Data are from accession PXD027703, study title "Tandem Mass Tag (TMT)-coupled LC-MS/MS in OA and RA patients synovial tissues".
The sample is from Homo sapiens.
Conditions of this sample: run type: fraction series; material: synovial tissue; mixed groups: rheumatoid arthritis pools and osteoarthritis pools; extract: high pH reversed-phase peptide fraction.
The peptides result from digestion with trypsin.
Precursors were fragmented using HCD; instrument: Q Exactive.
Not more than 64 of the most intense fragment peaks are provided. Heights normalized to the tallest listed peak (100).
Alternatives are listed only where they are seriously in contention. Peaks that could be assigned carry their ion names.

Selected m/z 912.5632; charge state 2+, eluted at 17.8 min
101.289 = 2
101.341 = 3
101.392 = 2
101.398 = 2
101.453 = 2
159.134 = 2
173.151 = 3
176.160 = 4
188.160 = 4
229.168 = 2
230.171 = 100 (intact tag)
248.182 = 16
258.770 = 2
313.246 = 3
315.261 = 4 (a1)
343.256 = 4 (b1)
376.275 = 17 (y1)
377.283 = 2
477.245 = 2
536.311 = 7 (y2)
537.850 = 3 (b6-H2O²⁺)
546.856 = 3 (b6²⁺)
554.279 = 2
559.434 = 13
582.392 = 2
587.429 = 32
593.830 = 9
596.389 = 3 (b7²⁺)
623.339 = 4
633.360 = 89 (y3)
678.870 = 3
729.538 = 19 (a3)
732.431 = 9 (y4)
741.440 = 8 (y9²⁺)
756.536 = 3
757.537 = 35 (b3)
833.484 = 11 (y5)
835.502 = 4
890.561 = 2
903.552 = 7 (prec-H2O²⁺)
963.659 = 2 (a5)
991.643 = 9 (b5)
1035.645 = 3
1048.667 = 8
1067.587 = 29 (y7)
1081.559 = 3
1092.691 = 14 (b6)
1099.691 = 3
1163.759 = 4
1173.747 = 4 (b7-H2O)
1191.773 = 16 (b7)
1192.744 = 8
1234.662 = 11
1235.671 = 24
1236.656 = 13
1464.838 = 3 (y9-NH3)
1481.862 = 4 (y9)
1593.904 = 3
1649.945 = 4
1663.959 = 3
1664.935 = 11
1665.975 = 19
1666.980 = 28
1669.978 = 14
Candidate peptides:
  [+229.1629]-IGK[+229.1629]PHTVPC[+57.0215]K[+229.1629], 99%
Modifications: a TMT 6/10/11-plex tag on the N-terminus, a TMT 6/10/11-plex tag on K3, carbamidomethylation on C9 and a TMT 6/10/11-plex tag on K10
Formula: C74[13C]12H145N18[15N]3O19S
Monoisotopic mass: 1823.1060 Da
Mass error: +3.2 ppm
Explained intensity: 58%
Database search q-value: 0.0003
Source protein: Small ribosomal subunit protein uS5 (RPS2, P15880)
Location: 174-183
Protein's organism: Homo sapiens
Order not shown by the fragments: G2-K3, P4-H5